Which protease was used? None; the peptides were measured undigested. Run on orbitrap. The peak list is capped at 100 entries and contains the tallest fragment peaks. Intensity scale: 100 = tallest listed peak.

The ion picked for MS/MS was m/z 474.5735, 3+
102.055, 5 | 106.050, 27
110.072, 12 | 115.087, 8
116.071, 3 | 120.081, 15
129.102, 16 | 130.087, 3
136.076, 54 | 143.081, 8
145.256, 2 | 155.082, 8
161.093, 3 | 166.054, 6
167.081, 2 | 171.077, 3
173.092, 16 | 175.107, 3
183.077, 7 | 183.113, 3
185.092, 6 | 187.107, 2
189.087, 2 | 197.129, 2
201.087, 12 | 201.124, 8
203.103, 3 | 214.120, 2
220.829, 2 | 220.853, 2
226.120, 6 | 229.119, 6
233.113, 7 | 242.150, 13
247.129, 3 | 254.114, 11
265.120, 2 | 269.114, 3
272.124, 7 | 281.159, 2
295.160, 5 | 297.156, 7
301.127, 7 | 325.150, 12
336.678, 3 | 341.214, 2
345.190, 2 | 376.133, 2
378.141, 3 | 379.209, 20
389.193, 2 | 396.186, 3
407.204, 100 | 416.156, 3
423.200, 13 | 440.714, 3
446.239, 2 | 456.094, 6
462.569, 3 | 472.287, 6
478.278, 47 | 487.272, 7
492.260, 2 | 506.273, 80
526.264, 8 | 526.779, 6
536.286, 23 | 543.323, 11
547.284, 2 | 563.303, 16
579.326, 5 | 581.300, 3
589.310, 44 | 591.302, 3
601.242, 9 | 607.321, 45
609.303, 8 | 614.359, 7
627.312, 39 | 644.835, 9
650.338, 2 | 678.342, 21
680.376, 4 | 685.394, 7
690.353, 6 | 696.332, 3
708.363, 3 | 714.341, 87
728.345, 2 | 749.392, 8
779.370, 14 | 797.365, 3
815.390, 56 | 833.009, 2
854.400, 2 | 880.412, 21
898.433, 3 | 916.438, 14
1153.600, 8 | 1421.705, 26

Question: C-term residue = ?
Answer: The residue is serine (S).

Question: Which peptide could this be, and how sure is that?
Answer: {"RSYVTTSTRTYS": "99%"}

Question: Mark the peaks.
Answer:
y1: 106.05
imm(Y): 136.08
int. TS-CO: 161.09
int. TS-H2O: 171.08
int. TT-CO: 175.11
int. VT-H2O: 183.11
int. TT-H2O: 185.09
int. TS: 189.09
int. VT: 201.12
int. TT: 203.10
int. TY: 265.12
y2: 269.11
b5-H2O++: 295.16
int. STR: 345.19
a3: 379.21
b3-H2O: 389.19
b3: 407.20
int. TSTR: 446.24
a4: 478.28
b4: 506.27
y4: 526.26
b9++: 526.78
a5: 579.33
b5-H2O: 589.31
b5: 607.32
y5-H2O: 609.30
y5: 627.31
a6: 680.38
b6-H2O: 690.35
y6-H2O: 696.33
b6: 708.36
y6: 714.34
y7: 815.39
y8-H2O: 898.43
y8: 916.44
b10: 1153.60
precursor: 1421.71

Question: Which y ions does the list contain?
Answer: y1, y2, y4, y5, y6, y7 and y8.

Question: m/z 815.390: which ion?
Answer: For m/z 815.390, the assignment is y7: the last 7 residues (TSTRTYS), charge 1+.

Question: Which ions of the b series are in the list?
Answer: b3, b4, b5, b6, b9 and b10.